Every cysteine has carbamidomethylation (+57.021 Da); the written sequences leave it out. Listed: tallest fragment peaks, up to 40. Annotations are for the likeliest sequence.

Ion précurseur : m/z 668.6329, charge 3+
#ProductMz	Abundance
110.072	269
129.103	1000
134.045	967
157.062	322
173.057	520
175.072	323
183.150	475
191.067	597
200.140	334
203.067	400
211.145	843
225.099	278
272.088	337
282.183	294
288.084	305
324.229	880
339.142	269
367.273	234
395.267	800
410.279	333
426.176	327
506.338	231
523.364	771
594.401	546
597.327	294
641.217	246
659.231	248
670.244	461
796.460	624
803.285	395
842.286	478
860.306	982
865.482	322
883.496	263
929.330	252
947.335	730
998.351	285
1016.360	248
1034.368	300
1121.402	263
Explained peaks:
134.045	y1 +D
191.067	y2 +G
659.231	y6
803.285	y8 +GS
860.306	y9 +G
947.335	y10 +S
1034.368	y11 +S
1121.402	y12 +S
200.140	b2 +KA
410.279	b4 +PL
523.364	b5 +L
594.401	b6 +A
796.460	b8 +SD
883.496	b9 +S
173.057	y2-H2O
288.084	y3-H2O
641.217	y6-H2O
929.330	y10-H2O
1016.360	y11-H2O
506.338	b5-NH3
865.482	b9-H2O
157.062	int SS-H2O
175.072	int SS
183.150	int PL-CO
203.067	int SD
211.145	int PL
225.099	int SH
282.183	int APL
324.229	int PLL
339.142	int GGSH
395.267	int APLL
597.327	int PLLASD
110.072	imm. H
Shortlist: {"KAPLLASDSSSSGGSHSEDGD": "99%"}
Modifications: none; Molecular formula: C79H126N24O37; Theoretical neutral mass: 2002.8716 Da; Backbone bonds with an ion: 13 of 20; Protein match: Serine/threonine-protein phosphatase 6 regulatory subunit 2 (PPP6R2, O75170); Organism: Homo sapiens

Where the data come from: Sampled organism(s): Homo sapiens. MS/MS fragmentation: HCD.